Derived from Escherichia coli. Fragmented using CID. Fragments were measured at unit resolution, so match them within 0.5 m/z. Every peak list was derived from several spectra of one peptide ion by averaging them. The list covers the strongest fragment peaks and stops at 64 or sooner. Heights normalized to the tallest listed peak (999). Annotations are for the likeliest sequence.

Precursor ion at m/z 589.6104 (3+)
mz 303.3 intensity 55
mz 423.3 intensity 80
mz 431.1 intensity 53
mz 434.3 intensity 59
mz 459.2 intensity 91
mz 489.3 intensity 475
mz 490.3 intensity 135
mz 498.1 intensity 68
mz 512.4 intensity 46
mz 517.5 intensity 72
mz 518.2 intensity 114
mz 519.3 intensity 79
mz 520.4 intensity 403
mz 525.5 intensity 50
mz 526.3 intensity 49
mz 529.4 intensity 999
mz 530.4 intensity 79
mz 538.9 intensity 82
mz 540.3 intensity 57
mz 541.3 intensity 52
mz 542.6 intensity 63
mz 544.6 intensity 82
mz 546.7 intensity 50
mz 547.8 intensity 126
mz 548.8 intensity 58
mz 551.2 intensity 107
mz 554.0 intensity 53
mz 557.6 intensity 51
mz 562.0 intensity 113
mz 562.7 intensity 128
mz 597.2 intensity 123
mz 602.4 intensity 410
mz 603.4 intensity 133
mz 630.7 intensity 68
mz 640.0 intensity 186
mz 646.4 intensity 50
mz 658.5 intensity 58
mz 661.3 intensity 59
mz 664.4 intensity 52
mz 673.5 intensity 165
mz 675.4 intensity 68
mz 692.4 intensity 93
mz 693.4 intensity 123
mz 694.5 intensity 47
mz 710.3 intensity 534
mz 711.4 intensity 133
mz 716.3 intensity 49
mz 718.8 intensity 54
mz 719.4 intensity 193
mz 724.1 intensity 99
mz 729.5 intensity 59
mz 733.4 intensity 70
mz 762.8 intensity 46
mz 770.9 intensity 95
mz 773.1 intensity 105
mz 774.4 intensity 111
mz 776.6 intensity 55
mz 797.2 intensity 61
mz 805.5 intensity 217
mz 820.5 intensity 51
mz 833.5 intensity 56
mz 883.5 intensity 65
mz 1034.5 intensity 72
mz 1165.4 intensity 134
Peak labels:
303.3,y2
489.3,y3
602.4,y4
673.5,y5
774.4,y6
529.4,y9++
434.3,b4
597.2,b5
710.3,b6
547.8,b10++
1165.4,b11
640.0,b12++
520.4,y9-H2O++
773.1,y13-H2O++
538.9,b10-H2O++
490.3,y3 iso1
603.4,y4 iso1
711.4,b6 iso1
Putative peptide: GM[+15.9949]NDYLPGETAIWQR
Confidence: high, 99%
Elemental formula: C77H115N21O25S | Monoisotopic mass: 1765.8094 Da | Protein: Histidine--tRNA ligase (hisS, P60906) | Position in protein: 10-24 | Taxon: Escherichia coli